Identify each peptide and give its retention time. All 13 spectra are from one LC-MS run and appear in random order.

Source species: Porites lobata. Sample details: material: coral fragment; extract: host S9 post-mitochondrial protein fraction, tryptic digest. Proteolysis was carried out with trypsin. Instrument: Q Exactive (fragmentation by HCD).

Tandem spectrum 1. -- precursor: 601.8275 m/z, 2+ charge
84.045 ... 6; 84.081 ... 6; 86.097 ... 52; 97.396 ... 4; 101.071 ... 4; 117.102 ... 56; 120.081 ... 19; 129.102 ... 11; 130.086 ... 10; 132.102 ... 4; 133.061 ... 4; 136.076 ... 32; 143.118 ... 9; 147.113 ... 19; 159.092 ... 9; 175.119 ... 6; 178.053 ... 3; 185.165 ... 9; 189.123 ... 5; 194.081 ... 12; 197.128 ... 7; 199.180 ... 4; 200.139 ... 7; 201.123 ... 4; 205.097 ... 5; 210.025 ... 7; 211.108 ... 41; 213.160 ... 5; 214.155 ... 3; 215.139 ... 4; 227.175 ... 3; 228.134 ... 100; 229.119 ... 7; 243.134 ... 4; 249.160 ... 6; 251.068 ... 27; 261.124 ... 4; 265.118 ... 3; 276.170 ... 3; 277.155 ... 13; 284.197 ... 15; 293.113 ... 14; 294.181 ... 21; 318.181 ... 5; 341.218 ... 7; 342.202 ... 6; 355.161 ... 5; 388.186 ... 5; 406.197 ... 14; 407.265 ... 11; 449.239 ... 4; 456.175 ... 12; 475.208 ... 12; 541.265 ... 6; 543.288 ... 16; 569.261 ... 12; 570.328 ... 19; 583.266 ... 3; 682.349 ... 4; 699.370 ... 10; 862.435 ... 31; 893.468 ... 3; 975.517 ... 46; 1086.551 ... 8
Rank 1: VQIYEYLFK [almost certain, 99%]
Annotation: immonium E-H2O (84.045), immonium K-NH3 (84.081), immonium L/I (86.097), immonium Q (101.071), immonium F (120.081), y1-H2O (129.102), y1-NH3 (130.086), immonium Y (136.076), y1 (147.113), a2 (200.139), b2-NH3 (211.108), b2 (228.134), int YE-CO (265.118), y2-H2O (276.170), y2-NH3 (277.155), int YE (293.113), y2 (294.181), b3 (341.218), int IYE-H2O (388.186), int IYE (406.197), y3 (407.265), int YEY (456.175), y8-H2O^2+ (543.288), int IYEY (569.261), y4 (570.328), y5-NH3 (682.349), y5 (699.370), y6 (862.435), y7 (975.517), y8-NH3 (1086.551)
RT: 74.2 min

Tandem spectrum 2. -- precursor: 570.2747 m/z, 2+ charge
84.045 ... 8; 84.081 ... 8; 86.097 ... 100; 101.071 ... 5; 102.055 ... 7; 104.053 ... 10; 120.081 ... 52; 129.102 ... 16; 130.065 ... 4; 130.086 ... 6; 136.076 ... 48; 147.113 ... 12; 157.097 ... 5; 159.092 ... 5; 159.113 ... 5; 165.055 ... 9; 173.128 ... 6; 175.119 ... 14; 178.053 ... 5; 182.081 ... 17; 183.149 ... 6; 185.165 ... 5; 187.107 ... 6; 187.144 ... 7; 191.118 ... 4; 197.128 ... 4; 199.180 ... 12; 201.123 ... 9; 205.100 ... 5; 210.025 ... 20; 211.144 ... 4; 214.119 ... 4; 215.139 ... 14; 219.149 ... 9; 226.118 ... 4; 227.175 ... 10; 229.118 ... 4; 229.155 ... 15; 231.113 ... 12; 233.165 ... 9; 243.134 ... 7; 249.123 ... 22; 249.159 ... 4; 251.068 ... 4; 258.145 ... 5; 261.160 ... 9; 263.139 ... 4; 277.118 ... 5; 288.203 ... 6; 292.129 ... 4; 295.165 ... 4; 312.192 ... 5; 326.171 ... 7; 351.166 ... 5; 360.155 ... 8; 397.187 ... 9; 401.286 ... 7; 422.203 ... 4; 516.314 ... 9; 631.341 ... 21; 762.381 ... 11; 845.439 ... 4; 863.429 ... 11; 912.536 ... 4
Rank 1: EFTMDDLIR [almost certain, 99%]
Annotation: immonium E-H2O (84.045), immonium L/I (86.097), a1 (102.055), immonium M (104.053), immonium F (120.081), y1 (175.119), int LI-CO (199.180), int DL-CO (201.123), int LI (227.175), int DL (229.118), a2 (249.123), b2 (277.118), y2 (288.203), b3-H2O (360.155), y3 (401.286), y4 (516.314), y5 (631.341), y6 (762.381), y7 (863.429)
RT: 69.1 min

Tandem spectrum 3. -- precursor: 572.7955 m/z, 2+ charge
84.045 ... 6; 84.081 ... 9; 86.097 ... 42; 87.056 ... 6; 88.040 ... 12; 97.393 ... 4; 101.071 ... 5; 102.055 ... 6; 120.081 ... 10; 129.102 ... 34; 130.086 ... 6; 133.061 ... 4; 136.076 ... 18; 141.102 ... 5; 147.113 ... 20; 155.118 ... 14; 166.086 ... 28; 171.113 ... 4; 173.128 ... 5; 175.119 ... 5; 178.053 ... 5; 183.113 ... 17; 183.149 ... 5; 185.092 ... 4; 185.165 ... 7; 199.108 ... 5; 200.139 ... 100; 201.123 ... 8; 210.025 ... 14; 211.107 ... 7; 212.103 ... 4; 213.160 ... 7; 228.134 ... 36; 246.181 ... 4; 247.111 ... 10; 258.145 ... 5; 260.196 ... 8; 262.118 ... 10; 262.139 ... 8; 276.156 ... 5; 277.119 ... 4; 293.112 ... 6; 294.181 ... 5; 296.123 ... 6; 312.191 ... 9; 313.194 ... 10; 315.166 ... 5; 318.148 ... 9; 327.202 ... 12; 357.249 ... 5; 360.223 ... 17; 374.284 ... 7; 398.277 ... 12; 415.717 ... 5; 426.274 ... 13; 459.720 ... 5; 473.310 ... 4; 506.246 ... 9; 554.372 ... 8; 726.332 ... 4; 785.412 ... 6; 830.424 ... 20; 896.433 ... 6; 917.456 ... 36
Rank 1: NISPNITEEK [almost certain, 99%]
Annotation: immonium E-H2O (84.045), immonium K-NH3 (84.081), immonium L/I (86.097), a1 (87.056), immonium E (102.055), y1-H2O (129.102), y1-NH3 (130.086), y1 (147.113), int IS-CO (173.128), int IS-H2O (183.113), int SP (185.092), a2 (200.139), int IS (201.123), b2-NH3 (211.107), int PN (212.103), b2 (228.134), y2-H2O (258.145), y2 (276.156), b3 (315.166), y7^2+ (415.717), y4 (506.246), y7 (830.424), y8 (917.456)
RT: 34.7 min

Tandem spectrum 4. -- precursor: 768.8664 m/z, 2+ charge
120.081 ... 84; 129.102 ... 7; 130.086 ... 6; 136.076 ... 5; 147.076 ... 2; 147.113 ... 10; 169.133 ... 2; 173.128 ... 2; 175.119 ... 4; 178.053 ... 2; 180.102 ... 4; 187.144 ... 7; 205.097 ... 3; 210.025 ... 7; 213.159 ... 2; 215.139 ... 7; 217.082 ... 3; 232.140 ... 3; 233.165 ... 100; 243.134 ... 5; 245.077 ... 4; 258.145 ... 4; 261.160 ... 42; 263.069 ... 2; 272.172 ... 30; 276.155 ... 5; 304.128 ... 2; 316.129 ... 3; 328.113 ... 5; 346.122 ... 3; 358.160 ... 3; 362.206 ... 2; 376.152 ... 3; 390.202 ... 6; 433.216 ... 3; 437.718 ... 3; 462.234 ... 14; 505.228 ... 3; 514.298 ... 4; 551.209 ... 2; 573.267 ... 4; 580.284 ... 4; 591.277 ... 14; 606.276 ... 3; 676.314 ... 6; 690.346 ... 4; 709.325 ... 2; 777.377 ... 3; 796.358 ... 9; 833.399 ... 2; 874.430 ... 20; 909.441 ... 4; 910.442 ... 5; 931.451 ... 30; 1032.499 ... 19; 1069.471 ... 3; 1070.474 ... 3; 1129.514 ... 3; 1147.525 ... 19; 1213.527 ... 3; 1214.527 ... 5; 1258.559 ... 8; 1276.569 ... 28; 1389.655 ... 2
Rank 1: FLEDTGPSVEWEK [almost certain, 99%]
Annotation: immonium F (120.081), y1-H2O (129.102), y1-NH3 (130.086), y1 (147.113), int LE-CO (215.139), int DT (217.082), a2 (233.165), int LE (243.134), int ED (245.077), y2-H2O (258.145), b2 (261.160), y2 (276.155), int EW (316.129), int EDT-H2O (328.113), int EDT (346.122), int LED (358.160), a3 (362.206), b3 (390.202), y7^2+ (437.718), y3 (462.234), b4 (505.228), y4-H2O (573.267), y4 (591.277), b5 (606.276), y5 (690.346), y6 (777.377), y7 (874.430), y8 (931.451), y9 (1032.499), y10-H2O (1129.514), y10 (1147.525), y11-H2O (1258.559), y11 (1276.569), y12 (1389.655)
Likely interfering peptide: SSFGSC[Carbamidomethyl]LSEFSNGR (2+), giving y1 (175.119), y2 (232.140), y4 (433.216), y5 (580.284), y6 (709.325), y7 (796.358), y8 (909.441), y9 (1069.471), y11 (1213.527)
RT: 58.0 min

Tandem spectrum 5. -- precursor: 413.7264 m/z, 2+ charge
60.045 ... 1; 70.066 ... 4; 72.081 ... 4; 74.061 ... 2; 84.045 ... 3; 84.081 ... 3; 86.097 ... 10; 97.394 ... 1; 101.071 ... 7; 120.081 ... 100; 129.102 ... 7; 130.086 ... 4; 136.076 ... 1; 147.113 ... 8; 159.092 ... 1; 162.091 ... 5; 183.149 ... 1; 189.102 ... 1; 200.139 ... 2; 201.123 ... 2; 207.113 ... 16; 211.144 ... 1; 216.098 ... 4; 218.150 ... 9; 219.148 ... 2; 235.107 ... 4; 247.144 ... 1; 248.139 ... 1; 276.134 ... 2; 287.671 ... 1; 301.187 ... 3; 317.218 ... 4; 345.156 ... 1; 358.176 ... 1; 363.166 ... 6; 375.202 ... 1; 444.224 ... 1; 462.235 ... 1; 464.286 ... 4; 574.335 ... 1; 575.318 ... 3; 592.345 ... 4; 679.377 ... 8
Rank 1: FSQFVAK [almost certain, 99%]
Annotation: immonium S (60.045), immonium V (72.081), immonium Q-NH3 (84.045), immonium K-NH3 (84.081), immonium Q (101.071), immonium F (120.081), y1-H2O (129.102), y1-NH3 (130.086), y1 (147.113), y2-H2O (200.139), y2-NH3 (201.123), a2 (207.113), int SQ (216.098), y2 (218.150), int FV-CO (219.148), b2 (235.107), int FV (247.144), int QF-CO (248.139), int QF (276.134), y3 (317.218), b3-H2O (345.156), b3 (363.166), int QFV (375.202), int SQFV (462.235), y4 (464.286), y5-NH3 (575.318), y5 (592.345), y6 (679.377)
RT: 35.7 min

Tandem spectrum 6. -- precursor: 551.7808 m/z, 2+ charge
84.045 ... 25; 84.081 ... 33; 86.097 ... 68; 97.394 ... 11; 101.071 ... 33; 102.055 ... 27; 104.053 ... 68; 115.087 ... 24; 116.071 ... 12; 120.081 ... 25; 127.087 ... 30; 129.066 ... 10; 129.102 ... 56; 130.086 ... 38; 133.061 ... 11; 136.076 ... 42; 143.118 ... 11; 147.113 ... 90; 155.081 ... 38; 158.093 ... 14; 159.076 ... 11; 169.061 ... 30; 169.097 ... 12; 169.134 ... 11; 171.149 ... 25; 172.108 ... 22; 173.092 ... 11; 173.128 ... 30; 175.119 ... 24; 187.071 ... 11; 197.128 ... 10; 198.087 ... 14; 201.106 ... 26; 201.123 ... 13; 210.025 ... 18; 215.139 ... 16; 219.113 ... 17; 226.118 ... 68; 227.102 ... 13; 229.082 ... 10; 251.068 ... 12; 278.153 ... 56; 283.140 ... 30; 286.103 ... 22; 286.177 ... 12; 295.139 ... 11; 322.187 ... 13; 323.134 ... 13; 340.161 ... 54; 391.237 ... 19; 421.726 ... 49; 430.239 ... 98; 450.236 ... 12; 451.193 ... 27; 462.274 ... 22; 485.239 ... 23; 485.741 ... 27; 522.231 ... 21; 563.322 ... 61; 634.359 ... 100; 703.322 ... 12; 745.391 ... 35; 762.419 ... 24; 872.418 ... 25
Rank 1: EGGPQATALMK [almost certain, 99%]
Annotation: immonium E-H2O (84.045), immonium K-NH3 (84.081), immonium L/I (86.097), immonium Q (101.071), a1 (102.055), immonium M (104.053), int GP-CO (127.087), y1-H2O (129.102), y1-NH3 (130.086), y1 (147.113), int GP (155.081), a2 (159.076), b2-H2O (169.061), int AT (173.092), b2 (187.071), int PQ (226.118), y2 (278.153), int GPQ (283.140), int TAL (286.177), b4-H2O (323.134), int GGPQ (340.161), y3 (391.237), y8-NH3^2+ (421.726), y8^2+ (430.239), y9-NH3^2+ (450.236), b5-H2O (451.193), y4 (462.274), b6-H2O (522.231), y5 (563.322), y6 (634.359), y7-NH3 (745.391), y7 (762.419)
RT: 36.7 min

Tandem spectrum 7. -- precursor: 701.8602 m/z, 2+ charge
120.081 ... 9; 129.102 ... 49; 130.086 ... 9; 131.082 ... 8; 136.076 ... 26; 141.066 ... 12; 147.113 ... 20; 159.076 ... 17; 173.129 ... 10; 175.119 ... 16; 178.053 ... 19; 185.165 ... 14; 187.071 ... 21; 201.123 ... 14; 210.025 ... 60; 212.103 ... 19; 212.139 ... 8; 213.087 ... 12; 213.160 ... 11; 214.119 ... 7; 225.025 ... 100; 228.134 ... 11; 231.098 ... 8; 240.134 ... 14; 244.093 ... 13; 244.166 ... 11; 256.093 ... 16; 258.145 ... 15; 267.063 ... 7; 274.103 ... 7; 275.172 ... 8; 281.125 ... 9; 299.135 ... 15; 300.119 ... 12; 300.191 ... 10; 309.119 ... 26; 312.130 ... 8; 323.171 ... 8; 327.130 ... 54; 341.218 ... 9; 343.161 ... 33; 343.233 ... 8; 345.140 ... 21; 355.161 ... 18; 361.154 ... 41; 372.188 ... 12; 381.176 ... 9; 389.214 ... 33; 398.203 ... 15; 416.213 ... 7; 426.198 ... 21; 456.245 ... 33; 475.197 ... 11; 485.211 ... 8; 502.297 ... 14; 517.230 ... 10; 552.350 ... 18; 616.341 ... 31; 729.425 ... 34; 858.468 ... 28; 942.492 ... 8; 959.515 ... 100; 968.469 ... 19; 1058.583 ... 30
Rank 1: ADGTVTELNLNQK [almost certain, 99%]
Annotation: y1-H2O (129.102), y1-NH3 (130.086), y1 (147.113), a2 (159.076), b2 (187.071), b3 (244.093), int DGT-H2O (256.093), y2-NH3 (258.145), int DGT (274.103), y2 (275.172), b4-H2O (327.130), int LNL (341.218), b4 (345.140), y3-NH3 (372.188), y3 (389.214), b5-H2O (426.198), y4 (502.297), y5 (616.341), y6 (729.425), y7 (858.468), y8-NH3 (942.492), y8 (959.515), y9 (1058.583)
RT: 43.3 min

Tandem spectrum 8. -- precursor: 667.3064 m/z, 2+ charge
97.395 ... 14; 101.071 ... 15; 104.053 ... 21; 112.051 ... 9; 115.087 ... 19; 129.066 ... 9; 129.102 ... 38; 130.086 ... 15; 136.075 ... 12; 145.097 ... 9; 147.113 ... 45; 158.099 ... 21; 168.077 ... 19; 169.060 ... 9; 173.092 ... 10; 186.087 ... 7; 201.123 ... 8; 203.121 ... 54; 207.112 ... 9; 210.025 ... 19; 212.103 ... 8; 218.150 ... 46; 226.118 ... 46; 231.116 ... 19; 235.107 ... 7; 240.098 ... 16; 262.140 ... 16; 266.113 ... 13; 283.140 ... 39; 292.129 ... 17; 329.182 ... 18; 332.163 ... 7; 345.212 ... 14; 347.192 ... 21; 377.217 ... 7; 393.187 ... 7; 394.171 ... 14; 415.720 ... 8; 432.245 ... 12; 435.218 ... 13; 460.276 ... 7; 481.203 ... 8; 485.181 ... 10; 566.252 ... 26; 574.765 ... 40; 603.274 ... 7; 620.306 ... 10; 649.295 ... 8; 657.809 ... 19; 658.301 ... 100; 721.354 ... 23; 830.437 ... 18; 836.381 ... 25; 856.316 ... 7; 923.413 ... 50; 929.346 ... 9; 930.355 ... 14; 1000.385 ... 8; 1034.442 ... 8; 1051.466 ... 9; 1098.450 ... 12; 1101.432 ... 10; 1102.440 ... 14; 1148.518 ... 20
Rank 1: QGPQSDTC[Carbamidomethyl]LEAK [almost certain, 99%]
Annotation: a1 (101.071), y1-H2O (129.102), y1-NH3 (130.086), y1 (147.113), b2-H2O (168.077), b2-NH3 (169.060), b2 (186.087), y2-NH3 (201.123), y2 (218.150), int PQ (226.118), b3-NH3 (266.113), b3 (283.140), y3-H2O (329.182), y3 (347.192), b4-H2O (393.187), b4-NH3 (394.171), y4 (460.276), b5-NH3 (481.203), y10-NH3^2+ (566.252), y10^2+ (574.765), y11^2+ (603.274), y5 (620.306), p-H2O^2+ (658.301), y6 (721.354), y7 (836.381), b8-H2O (856.316), y8 (923.413), y9-NH3 (1034.442), y9 (1051.466), b10-H2O (1098.450), y10 (1148.518)
RT: 26.6 min

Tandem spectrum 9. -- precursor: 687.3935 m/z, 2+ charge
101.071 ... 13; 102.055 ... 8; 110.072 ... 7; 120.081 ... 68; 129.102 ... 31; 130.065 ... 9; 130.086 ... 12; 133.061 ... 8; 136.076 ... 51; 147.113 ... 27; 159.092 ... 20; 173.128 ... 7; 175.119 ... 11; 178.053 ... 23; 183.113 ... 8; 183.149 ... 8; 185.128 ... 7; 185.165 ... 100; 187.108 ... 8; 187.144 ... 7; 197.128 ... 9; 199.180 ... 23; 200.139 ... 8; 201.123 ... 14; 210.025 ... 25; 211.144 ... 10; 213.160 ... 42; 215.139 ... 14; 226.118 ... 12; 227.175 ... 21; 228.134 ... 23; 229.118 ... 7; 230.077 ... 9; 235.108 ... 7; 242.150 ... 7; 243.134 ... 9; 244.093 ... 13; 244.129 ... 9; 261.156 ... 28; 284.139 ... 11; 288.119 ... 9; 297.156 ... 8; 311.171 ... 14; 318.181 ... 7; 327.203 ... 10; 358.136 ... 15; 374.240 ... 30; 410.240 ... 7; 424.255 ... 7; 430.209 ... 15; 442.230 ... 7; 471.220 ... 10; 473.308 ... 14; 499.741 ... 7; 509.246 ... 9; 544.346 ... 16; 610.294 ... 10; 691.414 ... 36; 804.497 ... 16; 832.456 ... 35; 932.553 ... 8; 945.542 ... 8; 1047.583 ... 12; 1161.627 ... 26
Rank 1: VLNDQIFAVLNK [almost certain, 99%]
Annotation: immonium Q (101.071), immonium F (120.081), y1-H2O (129.102), y1-NH3 (130.086), y1 (147.113), a2 (185.165), int LN-CO (200.139), b2 (213.160), int LN (228.134), int ND (230.077), int QI (242.150), int DQ (244.093), y2-NH3 (244.129), y2 (261.156), int FAV (318.181), b3 (327.203), int NDQ (358.136), y3 (374.240), b4 (442.230), int LNDQ (471.220), y4 (473.308), y5 (544.346), y6 (691.414), y7 (804.497), y8 (932.553), y9 (1047.583), y10 (1161.627)
RT: 71.8 min

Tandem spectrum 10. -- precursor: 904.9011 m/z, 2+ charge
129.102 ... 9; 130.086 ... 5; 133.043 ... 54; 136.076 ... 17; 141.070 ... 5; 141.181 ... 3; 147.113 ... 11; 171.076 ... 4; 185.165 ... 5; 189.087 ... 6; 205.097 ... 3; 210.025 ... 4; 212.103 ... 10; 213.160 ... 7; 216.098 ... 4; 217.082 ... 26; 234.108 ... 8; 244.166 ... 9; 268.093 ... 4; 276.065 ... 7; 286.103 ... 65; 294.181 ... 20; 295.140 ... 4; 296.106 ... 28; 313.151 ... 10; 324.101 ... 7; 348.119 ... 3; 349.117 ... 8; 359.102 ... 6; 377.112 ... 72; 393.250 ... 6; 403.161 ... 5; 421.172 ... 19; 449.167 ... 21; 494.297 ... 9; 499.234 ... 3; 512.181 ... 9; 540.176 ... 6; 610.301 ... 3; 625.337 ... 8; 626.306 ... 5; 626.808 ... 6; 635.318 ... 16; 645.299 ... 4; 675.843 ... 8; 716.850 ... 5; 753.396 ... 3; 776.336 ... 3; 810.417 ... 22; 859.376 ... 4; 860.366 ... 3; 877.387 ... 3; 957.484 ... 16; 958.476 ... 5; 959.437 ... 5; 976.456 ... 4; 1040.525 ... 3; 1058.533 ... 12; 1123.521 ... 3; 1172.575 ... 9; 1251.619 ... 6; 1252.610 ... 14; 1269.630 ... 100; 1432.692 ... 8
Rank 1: TDC[Carbamidomethyl]YPNTFGQMTVFK [almost certain, 99%]
Annotation: y1-H2O (129.102), y1-NH3 (130.086), immonium C(cam) (133.043), immonium Y (136.076), y1 (147.113), a2 (189.087), int FG (205.097), int PN (212.103), int NT (216.098), b2 (217.082), int DC[Carbamidomethyl] (276.065), y2 (294.181), int PNT-H2O (295.140), int C[Carbamidomethyl]Y-CO (296.106), int PNT (313.151), int C[Carbamidomethyl]Y (324.101), a3 (349.117), b3-H2O (359.102), b3 (377.112), y3 (393.250), y4 (494.297), a4 (512.181), b4 (540.176), y5 (625.337), y11-NH3^2+ (626.808), y11^2+ (635.318), int PNTFGQ (645.299), y12^2+ (716.850), y6 (753.396), y7 (810.417), y8 (957.484), y9-H2O (1040.525), y9 (1058.533), y10 (1172.575), y11-H2O (1251.619), y11-NH3 (1252.610), y11 (1269.630), y12 (1432.692)
RT: 66.5 min

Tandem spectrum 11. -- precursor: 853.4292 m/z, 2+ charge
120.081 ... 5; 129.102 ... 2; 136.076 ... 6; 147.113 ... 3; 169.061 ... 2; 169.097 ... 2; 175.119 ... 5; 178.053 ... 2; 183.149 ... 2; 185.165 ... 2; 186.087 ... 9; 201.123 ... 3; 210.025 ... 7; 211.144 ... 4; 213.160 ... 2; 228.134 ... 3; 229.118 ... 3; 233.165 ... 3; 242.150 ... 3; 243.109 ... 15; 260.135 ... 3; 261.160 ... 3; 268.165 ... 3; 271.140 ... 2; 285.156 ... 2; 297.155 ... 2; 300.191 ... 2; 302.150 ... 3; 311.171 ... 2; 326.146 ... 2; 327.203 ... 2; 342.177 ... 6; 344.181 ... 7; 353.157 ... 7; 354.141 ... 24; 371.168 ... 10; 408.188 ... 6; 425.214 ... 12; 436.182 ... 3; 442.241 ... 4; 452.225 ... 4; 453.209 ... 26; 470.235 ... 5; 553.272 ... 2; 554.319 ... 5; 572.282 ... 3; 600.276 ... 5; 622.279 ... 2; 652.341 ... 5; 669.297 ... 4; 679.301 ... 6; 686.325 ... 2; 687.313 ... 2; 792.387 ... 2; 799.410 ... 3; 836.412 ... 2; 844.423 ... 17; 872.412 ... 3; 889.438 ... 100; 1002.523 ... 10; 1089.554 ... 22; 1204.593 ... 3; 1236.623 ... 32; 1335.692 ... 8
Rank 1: QGGQVFSIPLGGMC[Carbamidomethyl]VR [almost certain, 99%]
Annotation: immonium F (120.081), b2-NH3 (169.061), y1 (175.119), int IP-CO (183.149), b2 (186.087), int SI (201.123), int IP (211.144), int QV (228.134), b3 (243.109), int PLG (268.165), int GQV (285.156), int GGQV (342.177), b4-H2O (353.157), b4-NH3 (354.141), b4 (371.168), a5 (442.241), b5-H2O (452.225), b5-NH3 (453.209), b5 (470.235), b6-NH3 (600.276), y5 (622.279), y6 (679.301), b7-H2O (686.325), b7-NH3 (687.313), y7 (792.387), b8-H2O (799.410), p-H2O^2+ (844.423), y8-NH3 (872.412), y8 (889.438), y9 (1002.523), y10 (1089.554), y11 (1236.623), y12 (1335.692)
RT: 72.5 min

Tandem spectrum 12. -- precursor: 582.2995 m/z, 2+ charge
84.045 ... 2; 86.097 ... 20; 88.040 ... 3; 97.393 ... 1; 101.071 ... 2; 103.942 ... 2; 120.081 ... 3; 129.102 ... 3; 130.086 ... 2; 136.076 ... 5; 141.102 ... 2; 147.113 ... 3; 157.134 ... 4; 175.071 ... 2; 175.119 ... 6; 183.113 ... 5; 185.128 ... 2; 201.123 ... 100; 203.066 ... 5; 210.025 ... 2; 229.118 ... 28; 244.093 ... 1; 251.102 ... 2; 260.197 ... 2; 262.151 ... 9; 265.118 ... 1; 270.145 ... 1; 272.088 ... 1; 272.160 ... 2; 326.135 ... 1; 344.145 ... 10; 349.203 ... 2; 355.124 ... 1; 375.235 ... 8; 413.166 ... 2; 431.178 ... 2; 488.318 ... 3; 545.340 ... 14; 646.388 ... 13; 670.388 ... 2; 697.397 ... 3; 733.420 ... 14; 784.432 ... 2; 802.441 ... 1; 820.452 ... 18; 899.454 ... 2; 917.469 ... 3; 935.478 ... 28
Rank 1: DLDSSTGIISR [almost certain, 99%]
Annotation: immonium L/I (86.097), a1 (88.040), int SS (175.071), y1 (175.119), a2 (201.123), int DS (203.066), b2 (229.118), y2 (262.151), int TGI (272.160), b3-H2O (326.135), b3 (344.145), y3 (375.235), b4-H2O (413.166), b4 (431.178), y4 (488.318), y5 (545.340), y6 (646.388), y7 (733.420), y8-H2O (802.441), y8 (820.452), y9-H2O (917.469), y9 (935.478)
RT: 44.2 min

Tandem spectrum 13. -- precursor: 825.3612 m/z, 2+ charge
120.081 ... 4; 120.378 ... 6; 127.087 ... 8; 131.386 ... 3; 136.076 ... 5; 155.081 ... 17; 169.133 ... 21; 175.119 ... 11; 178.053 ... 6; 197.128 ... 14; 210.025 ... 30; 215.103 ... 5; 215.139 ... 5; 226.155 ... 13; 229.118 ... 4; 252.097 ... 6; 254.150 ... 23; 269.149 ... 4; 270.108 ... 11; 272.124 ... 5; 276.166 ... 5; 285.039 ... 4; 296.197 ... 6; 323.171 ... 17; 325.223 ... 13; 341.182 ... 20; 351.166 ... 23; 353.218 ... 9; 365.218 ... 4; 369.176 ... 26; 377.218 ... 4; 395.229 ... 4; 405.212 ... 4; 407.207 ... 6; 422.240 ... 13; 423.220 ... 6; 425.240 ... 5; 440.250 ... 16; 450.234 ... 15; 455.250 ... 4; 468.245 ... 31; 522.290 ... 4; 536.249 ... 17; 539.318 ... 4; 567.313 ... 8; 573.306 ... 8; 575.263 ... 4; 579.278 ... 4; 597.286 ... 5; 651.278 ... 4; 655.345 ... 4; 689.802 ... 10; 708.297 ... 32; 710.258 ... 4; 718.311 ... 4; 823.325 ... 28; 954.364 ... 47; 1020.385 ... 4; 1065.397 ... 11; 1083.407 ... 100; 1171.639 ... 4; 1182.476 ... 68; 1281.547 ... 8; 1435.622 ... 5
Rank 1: VDGPVVEMDGDEMTR [almost certain, 99%]
Annotation: int GP-CO (127.087), int GP (155.081), int PV-CO (169.133), y1 (175.119), int PV (197.128), b2 (215.103), int VE (229.118), int GPV (254.150), int DGP (270.108), b3 (272.124), y2 (276.166), int PVV (296.197), a4 (341.182), b4-H2O (351.166), int GPVV (353.218), b4 (369.176), y3 (407.207), int PVVE (425.240), a5 (440.250), b5-H2O (450.234), b5 (468.245), y4 (536.249), a6 (539.318), b6 (567.313), y5 (651.278), y12^2+ (689.802), y6 (708.297), y13^2+ (718.311), y7 (823.325), y8 (954.364), y9-H2O (1065.397), y9 (1083.407), y10 (1182.476), y11 (1281.547), y13 (1435.622)
RT: 50.8 min